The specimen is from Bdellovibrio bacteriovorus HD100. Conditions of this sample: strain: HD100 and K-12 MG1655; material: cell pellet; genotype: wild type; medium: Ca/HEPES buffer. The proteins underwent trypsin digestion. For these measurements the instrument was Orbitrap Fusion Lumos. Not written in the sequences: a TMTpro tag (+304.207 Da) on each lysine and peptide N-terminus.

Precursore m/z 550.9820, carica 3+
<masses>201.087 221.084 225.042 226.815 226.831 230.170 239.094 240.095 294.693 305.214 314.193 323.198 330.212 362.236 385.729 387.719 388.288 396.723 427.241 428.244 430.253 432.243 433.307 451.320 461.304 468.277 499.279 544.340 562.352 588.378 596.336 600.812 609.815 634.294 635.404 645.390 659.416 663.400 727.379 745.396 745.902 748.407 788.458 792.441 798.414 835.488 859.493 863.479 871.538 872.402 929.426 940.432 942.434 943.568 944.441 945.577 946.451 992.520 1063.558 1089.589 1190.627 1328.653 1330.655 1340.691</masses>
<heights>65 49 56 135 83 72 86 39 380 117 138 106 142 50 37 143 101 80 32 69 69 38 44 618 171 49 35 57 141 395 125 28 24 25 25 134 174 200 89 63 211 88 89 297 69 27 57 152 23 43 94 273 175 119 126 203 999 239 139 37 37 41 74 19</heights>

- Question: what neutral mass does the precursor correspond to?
  The calculation (m/z − 1.00728) × 3 returns 1649.924 Da.

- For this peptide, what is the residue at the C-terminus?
  Lysine, i.e. K.

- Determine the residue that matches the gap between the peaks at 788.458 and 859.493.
  Gap of 71.035 observed, consistent with residue mass 71.037 for alanine (A).

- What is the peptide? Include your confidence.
  GVTTEAEAHK [firm]

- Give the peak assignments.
  y1 = 451.320 | y2 = 588.378 | y2++ = 294.693 | y3 = 659.416 | y3++ = 330.212 | y4 = 788.458 | y5 = 859.493 | y5++ = 430.253 | y7 = 1089.589 | y8 = 1190.627 | b1 = 362.236 | b2 = 461.304 | b3 = 562.352 | b4 = 663.400 | b5 = 792.441 | b6 = 863.479 | b7 = 992.520 | b8 = 1063.558 | b9++ = 600.812 | y4-H2O++ = 385.729 | b3-H2O = 544.340 | b4-H2O = 645.390 | a2 = 433.307 | a4 = 635.404 | a6 = 835.488 | EA internal = 201.087 | tag ion = 305.214

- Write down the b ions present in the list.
  b1, b2, b3, b4, b5, b6, b7, b8 and b9.

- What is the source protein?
  diguanylate cyclase (pleD, Q6MQU2), residues 52 to 61.

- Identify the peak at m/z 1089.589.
  The peak at m/z 1089.589 is the ion y7, which here means the last 7 residues (TEAEAHK), charge 1+.

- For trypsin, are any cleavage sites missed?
  None were missed.